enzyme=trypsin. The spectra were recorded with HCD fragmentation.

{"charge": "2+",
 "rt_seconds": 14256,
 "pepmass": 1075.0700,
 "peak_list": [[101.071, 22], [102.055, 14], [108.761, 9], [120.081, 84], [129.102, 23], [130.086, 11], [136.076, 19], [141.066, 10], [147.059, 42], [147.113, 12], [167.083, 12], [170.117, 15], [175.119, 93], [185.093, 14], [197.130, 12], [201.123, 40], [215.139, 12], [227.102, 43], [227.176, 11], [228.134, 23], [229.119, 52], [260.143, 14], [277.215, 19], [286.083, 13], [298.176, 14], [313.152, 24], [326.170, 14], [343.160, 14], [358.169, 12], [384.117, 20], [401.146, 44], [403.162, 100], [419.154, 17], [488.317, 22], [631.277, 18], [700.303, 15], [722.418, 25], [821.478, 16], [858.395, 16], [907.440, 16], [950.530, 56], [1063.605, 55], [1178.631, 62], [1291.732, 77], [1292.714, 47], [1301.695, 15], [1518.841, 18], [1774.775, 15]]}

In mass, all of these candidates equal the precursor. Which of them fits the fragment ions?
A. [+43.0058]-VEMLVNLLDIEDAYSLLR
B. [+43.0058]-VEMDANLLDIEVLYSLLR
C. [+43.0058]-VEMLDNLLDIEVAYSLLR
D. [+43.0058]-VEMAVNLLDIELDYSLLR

[+43.0058]-VEMLDNLLDIEVAYSLLR (C). The number of matched b and y ions is 4 for A, 3 for B, 12 for C and 3 for D.

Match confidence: 99%
Labelled peaks: 175.12 -> y1 | 488.32 -> y4 | 722.42 -> y6 | 821.48 -> y7 | 950.53 -> y8 | 1063.61 -> y9 | 1178.63 -> y10 | 1291.73 -> y11 | 1518.84 -> y13 | 403.16 -> b3 | 631.28 -> b5 | 858.40 -> b7 | 201.12 -> internal SL | 227.18 -> internal LL | 228.13 -> internal NL | 229.12 -> internal LD | 343.16 -> internal LDN | 102.06 -> imm(E) | 136.08 -> imm(Y)